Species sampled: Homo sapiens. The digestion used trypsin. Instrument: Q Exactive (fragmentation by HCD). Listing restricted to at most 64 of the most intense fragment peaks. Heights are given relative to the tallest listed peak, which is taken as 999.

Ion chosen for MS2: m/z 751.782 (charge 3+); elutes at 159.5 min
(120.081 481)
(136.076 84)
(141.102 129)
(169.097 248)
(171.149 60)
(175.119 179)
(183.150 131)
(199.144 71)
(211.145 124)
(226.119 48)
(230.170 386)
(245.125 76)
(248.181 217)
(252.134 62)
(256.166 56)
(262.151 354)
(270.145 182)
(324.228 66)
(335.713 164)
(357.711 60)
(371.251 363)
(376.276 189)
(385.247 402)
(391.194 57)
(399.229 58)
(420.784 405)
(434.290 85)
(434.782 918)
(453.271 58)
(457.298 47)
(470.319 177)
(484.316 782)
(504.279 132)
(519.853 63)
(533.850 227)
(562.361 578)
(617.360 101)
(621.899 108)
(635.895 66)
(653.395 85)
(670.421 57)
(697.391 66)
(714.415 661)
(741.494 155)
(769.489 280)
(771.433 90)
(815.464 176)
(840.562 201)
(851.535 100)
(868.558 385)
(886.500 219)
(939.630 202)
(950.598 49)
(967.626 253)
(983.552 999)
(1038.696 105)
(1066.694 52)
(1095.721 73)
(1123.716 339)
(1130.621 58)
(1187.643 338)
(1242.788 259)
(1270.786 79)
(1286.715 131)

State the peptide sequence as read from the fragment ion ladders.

For precursor m/z 751.782 and charge 3+: neutral mass 2252.324 Da.

y-ion ladder, read starting at the C-terminus, from H2O plus a proton (19.018):
y1 175.119: +156.101 = R
y2 262.151: +87.032 = S
y3 391.194: +129.043 = E
y4 504.279: +113.085 = L/I
y5 617.360: +113.081 = L/I
y6 714.415: +97.055 = P
y7 815.464: +101.049 = T
y8 886.500: +71.036 = A
y9 983.552: +97.052 = P
y10 1130.621: +147.069 = F
y11 1187.643: +57.022 = G
y12 1286.715: +99.072 = V
Last y -> MH+ (whole peptide): 966.62 = a gap, left open

The b series goes from the N-terminus, and its starting value is a proton (1.007):
b 670.421: +669.414 = a gap, left open
b 769.489: +99.068 = V
b 868.558: +99.069 = V
b 967.626: +99.068 = V
b 1066.694: +99.068 = V
b 1123.716: +57.022 = G
b 1270.786: +147.070 = F

Putting the steps together: <669.414>VVVVGFPATPLLESR. This is not a full sequence. L = Leu or Ile.

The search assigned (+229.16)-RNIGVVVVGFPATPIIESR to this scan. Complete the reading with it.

(+229.16)-RNIG weighs 669.412, for the gap of 669.414.
The whole peptide comes to 2252.321 Da, against 2252.324 measured.

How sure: near certain
Peak assignments:
120.081 imm. F
141.102 int(PA-CO)
169.097 int(PA)
171.149 int(VV-CO)
175.119 y1
183.150 int(PI-CO)
199.144 int(VV)
211.145 int(PI)
230.170 whole tag
245.125 y2-NH3
252.134 int(PAT-H2O)
256.166 int(GVV)
262.151 y2
270.145 int(PAT)
324.228 int(PII)
335.713 b4 2+
357.711 y6 2+
385.247 b5 2+
391.194 y3
399.229 y7-H2O 2+
434.782 b6 2+
453.271 int(PIIE)
484.316 b7 2+
504.279 y4
533.850 b8 2+
562.361 b9 2+
617.360 y5
635.895 b10 2+
653.395 b4-NH3
670.421 b4
697.391 y6-NH3
714.415 y6
741.494 a5
769.489 b5
815.464 y7
840.562 a6
851.535 b6-NH3
868.558 b6
886.500 y8
939.630 a7
950.598 b7-NH3
967.626 b7
983.552 y9
1038.696 a8
1066.694 b8
1095.721 a9
1123.716 b9
1130.621 y10
1187.643 y11
1242.788 a10
1270.786 b10
1286.715 y12